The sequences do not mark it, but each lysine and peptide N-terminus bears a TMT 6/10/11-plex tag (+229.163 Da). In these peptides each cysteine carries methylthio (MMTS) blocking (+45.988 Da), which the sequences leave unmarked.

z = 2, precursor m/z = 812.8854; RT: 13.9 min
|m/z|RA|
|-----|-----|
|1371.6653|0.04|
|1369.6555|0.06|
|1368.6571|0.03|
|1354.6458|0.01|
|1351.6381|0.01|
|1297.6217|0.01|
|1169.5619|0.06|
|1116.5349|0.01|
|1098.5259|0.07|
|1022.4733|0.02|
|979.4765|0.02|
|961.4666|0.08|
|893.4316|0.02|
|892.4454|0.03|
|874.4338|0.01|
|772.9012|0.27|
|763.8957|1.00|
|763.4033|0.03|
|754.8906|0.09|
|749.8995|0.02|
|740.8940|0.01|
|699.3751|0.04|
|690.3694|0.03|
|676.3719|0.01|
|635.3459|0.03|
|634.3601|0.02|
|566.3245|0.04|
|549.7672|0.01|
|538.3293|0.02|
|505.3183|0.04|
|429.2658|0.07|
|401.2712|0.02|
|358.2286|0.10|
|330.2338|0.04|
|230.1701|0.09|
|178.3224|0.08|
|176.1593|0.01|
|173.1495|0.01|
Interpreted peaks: y2 (505.3183) | y3 (634.3601) | y4 (763.4033) | y5 (892.4454) | b1 (358.2286) | b2 (429.2658) | b3 (566.3245) | y5-H2O (874.4338) | y6-H3PO4 (961.4666) | y7-H3PO4 (1098.5259) | y7-H3PO4^2 (549.7672) | y8-H3PO4 (1169.5619) | b4-H3PO4 (635.3459) | b6-H3PO4 (893.4316) | b7-H3PO4 (1022.4733) | b8-H3PO4^2 (690.3694) | a1 (330.2338) | a2 (401.2712) | a3 (538.3293) | p-H3PO4^2 (763.8957) | intact tag (230.1701)
Likeliest peptide: QAHS(+79.97)EEEKE (confidence 99%)
Precursor mass error: +0.9 ppm
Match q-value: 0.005
Protein: Histidine-rich calcium-binding protein (Hrc, Q9WVE4)
Peptide ends: one end was not made by the enzyme
Order not shown by the fragments: K8-E9

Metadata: The sample was obtained from Mus musculus. Sample conditions: strain: C57BL/6J; material: quadriceps muscle; extract: TiO2 phosphopeptide enrichment (acetyl-lysine flow-through); sex: male; mixed groups: young, aged, aged + Corylin, pooled reference. Digestion of the proteins employed trypsin. The experiment used Orbitrap Fusion Lumos as its mass spectrometer.